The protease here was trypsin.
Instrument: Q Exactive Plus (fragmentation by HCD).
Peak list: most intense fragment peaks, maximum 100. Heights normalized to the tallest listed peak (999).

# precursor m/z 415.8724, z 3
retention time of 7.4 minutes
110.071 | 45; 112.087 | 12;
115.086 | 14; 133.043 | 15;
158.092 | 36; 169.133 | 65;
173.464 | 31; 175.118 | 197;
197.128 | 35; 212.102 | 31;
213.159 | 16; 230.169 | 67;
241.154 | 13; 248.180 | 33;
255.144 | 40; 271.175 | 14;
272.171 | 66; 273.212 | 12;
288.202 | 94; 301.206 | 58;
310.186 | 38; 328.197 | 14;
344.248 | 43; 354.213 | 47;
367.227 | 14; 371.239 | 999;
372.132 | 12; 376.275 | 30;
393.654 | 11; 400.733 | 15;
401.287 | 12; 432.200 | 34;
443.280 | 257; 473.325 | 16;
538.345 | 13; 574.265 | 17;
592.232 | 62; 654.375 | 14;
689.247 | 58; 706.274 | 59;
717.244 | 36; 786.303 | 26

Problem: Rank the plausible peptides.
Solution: (tmt)-AAAPNC(cam)C(cam)PR (prob. 99%)

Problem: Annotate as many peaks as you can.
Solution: 112.087 imm R-NH3, 133.043 imm C(cam), 158.092 y1-NH3, 175.118 y1, 230.169 tag ion, 255.144 y2-NH3, 272.171 y2, 273.212 a1, 301.206 b1, 344.248 a2, 372.132 internal PNC(cam), 393.654 y6-NH3++, 432.200 y3, 443.280 b3, 592.232 y4, 654.375 b5, 689.247 y5-NH3, 706.274 y5, 786.303 y6-NH3

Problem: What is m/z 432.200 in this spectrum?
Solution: The ion y3 accounts for m/z 432.200: the last 3 residues (CPR), charge 1+.

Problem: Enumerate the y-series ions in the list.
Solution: y1, y2, y3, y4 and y5.

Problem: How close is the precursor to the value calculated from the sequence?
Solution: Error -0.3 ppm vs. calculated m/z 415.8725.

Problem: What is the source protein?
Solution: Putative heat shock protein (CTHT_0021290, G0S8C8, Chaetomium thermophilum), residues 40 to 48.